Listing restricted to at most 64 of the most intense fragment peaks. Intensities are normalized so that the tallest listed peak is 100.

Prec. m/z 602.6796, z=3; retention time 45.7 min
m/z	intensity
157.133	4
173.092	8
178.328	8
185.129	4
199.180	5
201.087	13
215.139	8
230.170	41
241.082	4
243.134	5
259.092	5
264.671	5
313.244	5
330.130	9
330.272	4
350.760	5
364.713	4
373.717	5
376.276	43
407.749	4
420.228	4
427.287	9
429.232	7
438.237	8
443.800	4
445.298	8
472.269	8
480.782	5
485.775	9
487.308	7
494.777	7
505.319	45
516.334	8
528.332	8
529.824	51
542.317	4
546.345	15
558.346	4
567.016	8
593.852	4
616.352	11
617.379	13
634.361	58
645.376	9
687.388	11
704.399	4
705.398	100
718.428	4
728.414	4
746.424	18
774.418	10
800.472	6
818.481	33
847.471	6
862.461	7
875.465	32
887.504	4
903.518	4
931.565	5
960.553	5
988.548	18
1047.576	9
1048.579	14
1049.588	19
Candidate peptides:
1. TSK(tmt)AEELLAEEK(tmt) [very high]
Molecular formula: C73[13C]8H138N16[15N]2O27 | Calculated mass: 1805.0188 Da | Matched intensity: 78% | Cleavages seen: 9 of 11 | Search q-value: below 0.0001 | Observed mass: 1805.017 Da
Explained peaks: 157.133 is LA-CO internal, 173.092 is AE-CO internal, 185.129 is LA internal, 201.087 is AE internal, 215.139 is EL-CO internal, 230.170 is tag ion, 241.082 is EE-H2O internal, 243.134 is EL internal, 259.092 is EE internal, 264.671 is b3-H2O²⁺, 330.130 is AEE internal, 364.713 is b5-H2O²⁺, 373.717 is b5²⁺, 376.276 is y1, 427.287 is SK(tmt)-H2O internal, 429.232 is b6-H2O²⁺, 438.237 is b6²⁺, 445.298 is SK(tmt) internal, 485.775 is b7-H2O²⁺, 487.308 is y2-H2O, 494.777 is b7²⁺, 505.319 is y2, 516.334 is SK(tmt)A internal, 528.332 is b3-H2O, 542.317 is b8-H2O²⁺, 546.345 is b3, 558.346 is K(tmt)AE internal, 616.352 is y3-H2O, 617.379 is b4, 634.361 is y3, 645.376 is SK(tmt)AE internal, 687.388 is y4-H2O, 705.398 is y4, 718.428 is a5, 728.414 is b5-H2O, 746.424 is b5, 800.472 is y5-H2O, 818.481 is y5, 847.471 is a6, 875.465 is b6, 903.518 is precursor²⁺, 931.565 is y6, 960.553 is a7, 988.548 is b7

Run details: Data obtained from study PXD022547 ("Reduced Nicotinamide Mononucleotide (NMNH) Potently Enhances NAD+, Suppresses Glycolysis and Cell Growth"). The sample was prepared from Homo sapiens. Recorded for this sample: material: cultured cells. The proteins underwent trypsin digestion. Spectra were recorded on Orbitrap Fusion Lumos using HCD fragmentation.